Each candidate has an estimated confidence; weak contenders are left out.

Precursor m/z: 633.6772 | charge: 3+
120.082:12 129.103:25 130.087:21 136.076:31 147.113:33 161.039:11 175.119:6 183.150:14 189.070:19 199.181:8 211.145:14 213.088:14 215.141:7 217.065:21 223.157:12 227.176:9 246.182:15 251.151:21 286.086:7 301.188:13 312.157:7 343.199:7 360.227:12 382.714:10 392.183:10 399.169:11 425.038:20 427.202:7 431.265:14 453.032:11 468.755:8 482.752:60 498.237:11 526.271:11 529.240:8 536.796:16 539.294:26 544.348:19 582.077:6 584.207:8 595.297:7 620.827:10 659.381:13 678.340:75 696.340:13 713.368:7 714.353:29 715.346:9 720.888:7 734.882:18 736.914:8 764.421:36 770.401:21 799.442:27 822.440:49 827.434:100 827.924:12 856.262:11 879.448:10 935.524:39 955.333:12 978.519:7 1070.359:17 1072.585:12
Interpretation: M[+15.9949]S[-18.0106]PLVSTLHLYDIANVK (90%)
Elemental formula: C86H139N21O25S; Observed mass: 1898.010 Da; Order not fixed by the main ion series: M1-S2, P3-L4, S6-T7
Interpreted peaks:
120.082 12 unassigned
129.103 25 y1-18
130.087 21 y1-17
136.076 31 Imm-Y
147.113 33 y1
161.039 11 unassigned
175.119 6 unassigned
183.150 14 int. PL-28
189.070 19 a2
199.181 8 unassigned
211.145 14 int. PL
213.088 14 unassigned
215.141 7 int. TL
217.065 21 b2
223.157 12 int. LH-28
227.176 9 unassigned
246.182 15 y2
251.151 21 int. LH
286.086 7 unassigned
301.188 13 unassigned
312.157 7 unassigned
343.199 7 y3-17
360.227 12 y3
382.714 10 unassigned
392.183 10 int. LYD
399.169 11 unassigned
425.038 20 unassigned
427.202 7 b4
431.265 14 y4
453.032 11 unassigned
468.755 8 unassigned
482.752 60 b9(2+)
498.237 11 unassigned
526.271 11 b5
529.240 8 int. HLYD
536.796 16 y9(2+)
539.294 26 b10(2+)
544.348 19 y5
582.077 6 unassigned
584.207 8 unassigned
595.297 7 b6-18
620.827 10 b11(2+)
659.381 13 y6
678.340 75 b12(2+)
696.340 13 b7-18
713.368 7 unassigned
714.353 29 b7
715.346 9 unassigned
720.888 7 unassigned
734.882 18 b13(2+)
736.914 8 y13(2+)
764.421 36 unassigned
770.401 21 b14(2+)
799.442 27 a8
822.440 49 y7
827.434 100 b8
827.924 12 unassigned
856.262 11 unassigned
879.448 10 unassigned
935.524 39 y8
955.333 12 unassigned
978.519 7 unassigned
1070.359 17 unassigned
1072.585 12 y9

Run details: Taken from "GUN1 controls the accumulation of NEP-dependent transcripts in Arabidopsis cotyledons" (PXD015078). Sample species: Arabidopsis thaliana. Conditions of this sample: strain: Col-0; genotype: wild type; material: seedlings (cotyledons); treatment: none (no lincomycin); time: 6 days after sowing; extract: soluble protein fraction. Protease for the digest: trypsin. Instrument used: Q Exactive.